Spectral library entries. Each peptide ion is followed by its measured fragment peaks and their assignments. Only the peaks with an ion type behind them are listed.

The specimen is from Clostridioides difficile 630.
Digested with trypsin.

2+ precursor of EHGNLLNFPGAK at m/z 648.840
372.224 (0.06) [y4]
420.162 (0.04) [b4-H2O]
519.292 (0.04) [y5]
533.246 (0.15) [b5-H2O]
633.336 (0.18) [y6]
639.833 (0.43) [p-H2O++]
646.331 (0.12) [b6-H2O]
746.419 (0.50) [y7]
760.373 (0.16) [b7-H2O]
859.502 (0.18) [y8]
907.440 (0.23) [b8-H2O]
973.543 (0.15) [y9]
1030.566 (1.00) [y10]
1132.542 (0.12) [b11-H2O]
Match confidence: 99%